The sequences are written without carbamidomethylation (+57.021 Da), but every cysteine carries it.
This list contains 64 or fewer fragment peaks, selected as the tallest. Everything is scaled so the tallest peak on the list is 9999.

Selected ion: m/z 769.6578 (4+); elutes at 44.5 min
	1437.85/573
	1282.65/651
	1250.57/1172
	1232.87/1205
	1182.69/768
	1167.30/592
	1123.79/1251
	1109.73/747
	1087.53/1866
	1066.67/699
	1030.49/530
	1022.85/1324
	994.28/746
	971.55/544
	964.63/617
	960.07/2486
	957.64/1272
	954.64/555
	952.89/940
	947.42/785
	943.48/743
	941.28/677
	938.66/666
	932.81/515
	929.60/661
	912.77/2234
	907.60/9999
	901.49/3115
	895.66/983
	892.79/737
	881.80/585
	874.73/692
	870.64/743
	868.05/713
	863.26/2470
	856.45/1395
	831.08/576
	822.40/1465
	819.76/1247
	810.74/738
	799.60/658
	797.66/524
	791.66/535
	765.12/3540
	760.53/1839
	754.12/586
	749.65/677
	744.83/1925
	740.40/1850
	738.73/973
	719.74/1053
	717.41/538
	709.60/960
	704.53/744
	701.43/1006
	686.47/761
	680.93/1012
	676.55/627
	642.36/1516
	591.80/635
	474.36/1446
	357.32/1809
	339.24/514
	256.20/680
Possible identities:
- TPGTPGTPSYSRTPHTPGTPKSAILVPTEK [0.99]
Mods: none
Molecular formula: C136H219N37O44
Calculated mass: 3074.6037 Da
Precursor mass error: -0.5 ppm
Explained intensity: 50%
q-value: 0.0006
Organism: Pogona vitticeps
Observed mass: 3074.602 Da
Residues the ladder does not order: T1-P2, P5-T7, S9-T16, P17-G18, P20-K21, L25-V26, P27-K30
Explained peaks:
b3	256.20
b4-H2O	339.24
b4	357.32
y4	474.36
y12++	642.36
y6	686.47
b8	709.60
y14++	719.74
b15-H2O++	760.53
p-H2O++++	765.12
y7	799.60
b16++	819.76
y23+++	822.40
y8	870.64
y26-H2O+++	901.49
y26+++	907.60
b19-H2O++	938.66
y9	957.64
y28+++	960.07
y11	1182.69
y23++	1232.87
y14	1437.85

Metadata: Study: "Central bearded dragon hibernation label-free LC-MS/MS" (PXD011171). In terms of species, the sample is from Pogona vitticeps. Proteolysis: trypsin. Acquisition was done on Orbitrap Fusion Lumos. The fragment scans are low resolution (about ±0.5 m/z).